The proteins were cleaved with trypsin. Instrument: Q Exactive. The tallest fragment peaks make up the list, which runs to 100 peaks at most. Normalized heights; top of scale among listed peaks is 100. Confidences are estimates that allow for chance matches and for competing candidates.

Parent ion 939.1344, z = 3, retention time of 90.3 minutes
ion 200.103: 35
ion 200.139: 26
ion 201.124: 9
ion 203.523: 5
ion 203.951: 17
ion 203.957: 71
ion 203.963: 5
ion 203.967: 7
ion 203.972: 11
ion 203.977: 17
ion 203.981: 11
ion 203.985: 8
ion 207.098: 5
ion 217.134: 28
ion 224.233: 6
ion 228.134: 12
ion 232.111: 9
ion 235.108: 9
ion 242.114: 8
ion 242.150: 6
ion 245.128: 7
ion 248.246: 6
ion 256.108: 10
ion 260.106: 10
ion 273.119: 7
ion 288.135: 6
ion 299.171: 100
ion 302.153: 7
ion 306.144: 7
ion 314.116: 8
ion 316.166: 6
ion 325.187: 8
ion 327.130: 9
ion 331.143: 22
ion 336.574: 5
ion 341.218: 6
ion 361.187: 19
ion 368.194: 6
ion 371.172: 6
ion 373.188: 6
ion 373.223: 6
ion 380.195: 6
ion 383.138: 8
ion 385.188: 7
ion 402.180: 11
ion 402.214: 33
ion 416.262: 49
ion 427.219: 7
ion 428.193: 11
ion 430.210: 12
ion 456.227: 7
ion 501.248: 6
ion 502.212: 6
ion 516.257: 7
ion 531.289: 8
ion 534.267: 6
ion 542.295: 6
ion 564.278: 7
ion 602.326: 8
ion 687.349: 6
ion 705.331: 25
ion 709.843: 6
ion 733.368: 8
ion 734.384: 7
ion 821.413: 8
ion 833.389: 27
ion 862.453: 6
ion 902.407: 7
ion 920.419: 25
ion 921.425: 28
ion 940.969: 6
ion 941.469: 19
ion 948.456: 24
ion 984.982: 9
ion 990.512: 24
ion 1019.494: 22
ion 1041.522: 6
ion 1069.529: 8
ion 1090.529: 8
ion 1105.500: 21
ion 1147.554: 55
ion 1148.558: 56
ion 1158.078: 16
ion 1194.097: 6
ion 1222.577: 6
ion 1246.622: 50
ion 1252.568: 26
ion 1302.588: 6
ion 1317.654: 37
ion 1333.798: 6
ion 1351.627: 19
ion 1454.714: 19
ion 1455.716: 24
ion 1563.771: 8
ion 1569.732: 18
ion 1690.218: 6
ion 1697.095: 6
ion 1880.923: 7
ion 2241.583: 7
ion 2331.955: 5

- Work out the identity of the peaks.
  b3 299.171, y11 M+1 1148.558, y11 1147.554, y12 1246.622, y3 416.262, y13 1317.654, internal GAA 200.103, a4 402.214, y14 M+1 1455.716, y8 948.456, internal AQM 331.143, y9 1019.494, y14 1454.714, y15 1569.732, y22^2 1158.078, b4 430.210, internal AVG 228.134, internal AQMA 402.180, y6 733.368, y10 1090.529, y5 602.326, y4 531.289, y18 1880.923, internal PLTDH 564.278, internal ASF 306.144, internal PLTD 427.219, y18^2 940.969, internal ASF-18 288.135, b5 501.248

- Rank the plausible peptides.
  VAQMASFISPLTDHAVGAASQMADIQR
Certainty: 99%
Alternatives: -